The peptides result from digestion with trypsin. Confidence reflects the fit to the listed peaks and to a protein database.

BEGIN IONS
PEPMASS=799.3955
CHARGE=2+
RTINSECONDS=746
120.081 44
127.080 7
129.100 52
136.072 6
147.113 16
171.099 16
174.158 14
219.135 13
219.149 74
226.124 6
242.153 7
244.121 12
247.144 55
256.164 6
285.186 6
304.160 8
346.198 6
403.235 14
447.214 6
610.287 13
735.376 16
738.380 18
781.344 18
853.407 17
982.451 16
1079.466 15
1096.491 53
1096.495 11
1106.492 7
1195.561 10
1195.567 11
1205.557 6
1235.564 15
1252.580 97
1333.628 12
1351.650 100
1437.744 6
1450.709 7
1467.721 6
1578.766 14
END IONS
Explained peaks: immonium F at 120.081 | y1 at 147.113 | a2 at 219.149 | b2 at 247.144 | internal VVG at 256.164 | b4 at 403.235 | y5 at 610.287 | y6 at 738.380 | y7 at 853.407 | y8 at 982.451 | y9-17 at 1079.466 | y9 at 1096.491 | y10 at 1195.561 | y11-17 at 1235.564 | y11 at 1252.580 | y12-18 at 1333.628 | y12 at 1351.650 | y13 at 1450.709
ID: FVVGVNEDKYNGEK
Match probability: 0.99
Theoretical neutral mass: 1596.7784 Da
Intensity explained: 70%
Precursor neutral mass: 1596.776 Da
Peptide ends: one end was not made by the enzyme